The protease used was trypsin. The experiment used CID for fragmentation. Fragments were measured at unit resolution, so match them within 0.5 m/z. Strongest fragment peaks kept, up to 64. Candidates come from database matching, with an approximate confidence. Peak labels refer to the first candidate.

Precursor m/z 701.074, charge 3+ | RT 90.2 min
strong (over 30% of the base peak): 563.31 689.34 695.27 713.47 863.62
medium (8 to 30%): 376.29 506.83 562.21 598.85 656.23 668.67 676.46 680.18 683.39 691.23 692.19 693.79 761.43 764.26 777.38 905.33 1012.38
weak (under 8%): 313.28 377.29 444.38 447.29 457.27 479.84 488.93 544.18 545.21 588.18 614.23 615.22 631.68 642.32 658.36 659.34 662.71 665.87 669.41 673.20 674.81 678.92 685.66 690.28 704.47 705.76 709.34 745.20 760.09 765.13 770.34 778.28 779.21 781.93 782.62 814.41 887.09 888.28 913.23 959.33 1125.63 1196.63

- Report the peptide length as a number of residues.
  A total of 15 residues.

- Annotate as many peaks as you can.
  376.29: y1 | 377.29: y1 13C | 457.27: b7^2 | 506.83: b8^2 | 562.21: y2 | 563.31: b9^2 | 598.85: b10^2 | 676.46: y3 | 678.92: y10^2 | 695.27: precursor-18^3 | 713.47: b12^2 | 745.20: b5 | 761.43: b13-18^2 | 777.38: y4 | 778.28: y4 13C | 863.62: b14^2 | 905.33: y5 | 1012.38: b8 | 1125.63: b9 | 1196.63: b10

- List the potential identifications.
  * [TMT6plex]-LSDLSPAVIAQTNWK[TMT6plex] | confident

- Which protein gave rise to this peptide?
  DENN domain-containing protein 5B (Dennd5b, A2RSQ0), residues 720 to 734.

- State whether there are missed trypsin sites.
  No missed cleavages.

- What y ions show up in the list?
  y1, y2, y3, y4, y5 and y10.

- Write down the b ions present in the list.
  b5, b7, b8, b9, b10, b12 and b14.